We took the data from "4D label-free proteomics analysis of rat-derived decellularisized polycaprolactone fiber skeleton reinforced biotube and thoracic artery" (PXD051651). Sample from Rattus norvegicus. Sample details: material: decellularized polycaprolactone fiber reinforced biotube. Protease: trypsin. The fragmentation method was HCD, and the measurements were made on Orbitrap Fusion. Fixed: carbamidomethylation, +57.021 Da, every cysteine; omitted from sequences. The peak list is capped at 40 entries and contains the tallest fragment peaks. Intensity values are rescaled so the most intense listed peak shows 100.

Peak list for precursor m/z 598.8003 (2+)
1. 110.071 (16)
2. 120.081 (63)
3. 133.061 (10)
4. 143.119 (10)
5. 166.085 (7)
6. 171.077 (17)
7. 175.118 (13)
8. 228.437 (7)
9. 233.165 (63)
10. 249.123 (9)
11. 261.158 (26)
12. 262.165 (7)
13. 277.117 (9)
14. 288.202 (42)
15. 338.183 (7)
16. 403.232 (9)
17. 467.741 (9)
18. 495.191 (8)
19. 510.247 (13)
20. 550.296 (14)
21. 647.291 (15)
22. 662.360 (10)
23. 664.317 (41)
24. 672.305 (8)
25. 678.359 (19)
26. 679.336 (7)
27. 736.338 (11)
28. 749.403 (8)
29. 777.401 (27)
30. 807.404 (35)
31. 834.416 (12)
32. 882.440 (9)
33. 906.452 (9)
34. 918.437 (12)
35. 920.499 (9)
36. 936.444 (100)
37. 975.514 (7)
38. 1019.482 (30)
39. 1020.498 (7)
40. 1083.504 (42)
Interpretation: IFEEQFDIR
Reliability: almost certain
Alternatives: nothing close
Theoretical neutral mass: 1195.5873 Da | Precursor mass error: -1.1 ppm | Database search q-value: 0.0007 | Taxon: Rattus norvegicus | Cleavage: one end was not made by the enzyme | Residues the ladder does not order: none
Peak identities:
1. 110.071 (16) [unassigned]
2. 120.081 (63) [immonium F]
3. 133.061 (10) [unassigned]
4. 143.119 (10) [unassigned]
5. 166.085 (7) [unassigned]
6. 171.077 (17) [unassigned]
7. 175.118 (13) [y1]
8. 228.437 (7) [unassigned]
9. 233.165 (63) [a2]
10. 249.123 (9) [internal-FE-CO]
11. 261.158 (26) [b2]
12. 262.165 (7) [unassigned]
13. 277.117 (9) [internal-FE]
14. 288.202 (42) [y2]
15. 338.183 (7) [unassigned]
16. 403.232 (9) [y3]
17. 467.741 (9) [unassigned]
18. 495.191 (8) [unassigned]
19. 510.247 (13) [unassigned]
20. 550.296 (14) [y4]
21. 647.291 (15) [b5]
22. 662.360 (10) [unassigned]
23. 664.317 (41) [unassigned]
24. 672.305 (8) [unassigned]
25. 678.359 (19) [y5]
26. 679.336 (7) [unassigned]
27. 736.338 (11) [unassigned]
28. 749.403 (8) [unassigned]
29. 777.401 (27) [unassigned]
30. 807.404 (35) [y6]
31. 834.416 (12) [unassigned]
32. 882.440 (9) [unassigned]
33. 906.452 (9) [unassigned]
34. 918.437 (12) [y7-H2O]
35. 920.499 (9) [unassigned]
36. 936.444 (100) [y7]
37. 975.514 (7) [unassigned]
38. 1019.482 (30) [unassigned]
39. 1020.498 (7) [unassigned]
40. 1083.504 (42) [y8]